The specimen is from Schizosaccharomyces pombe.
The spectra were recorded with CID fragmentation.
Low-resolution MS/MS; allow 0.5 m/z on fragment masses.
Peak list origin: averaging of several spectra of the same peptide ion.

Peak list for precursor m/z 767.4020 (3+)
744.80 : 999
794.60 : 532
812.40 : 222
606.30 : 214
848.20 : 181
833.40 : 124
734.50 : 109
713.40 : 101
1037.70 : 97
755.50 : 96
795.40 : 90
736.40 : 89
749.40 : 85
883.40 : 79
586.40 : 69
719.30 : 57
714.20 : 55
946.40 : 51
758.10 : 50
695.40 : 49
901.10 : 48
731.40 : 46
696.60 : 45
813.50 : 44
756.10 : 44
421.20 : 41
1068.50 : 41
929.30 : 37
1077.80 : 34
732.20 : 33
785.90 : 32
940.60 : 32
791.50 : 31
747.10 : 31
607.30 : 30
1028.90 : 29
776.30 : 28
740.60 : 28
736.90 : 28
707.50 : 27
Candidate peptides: {"LISSVNVVPESTQINIGQNC(+57.02)K": 0.99}
Modified residues: carbamidomethylation on C20
Molecular formula: C97H166N28O34S
Share of listed intensity explained: 74%
Bond coverage: 9 of 20
Peak labels: 421.20 (y3 +NC(+57.02)K) | 606.30 (y5 +GQ) | 719.30 (y6 +I) | 833.40 (y7 +N) | 946.40 (y8 +I) | 744.80 (y13 2+) | 794.60 (y14 2+ +V) | 901.10 (y16 2+ +NV) | 1037.70 (y19 2+ +SSV) | 713.40 (b7) | 812.40 (b8 +V) | 734.50 (b14 2+) | 791.50 (b15 2+ +N) | 848.20 (b16 2+ +I) | 940.60 (b18 2+ +GQ) | 695.40 (b7-H2O) | 1068.50 (b20-H2O 2+) | 607.30 (y5 iso1) | 813.50 (b8 iso1)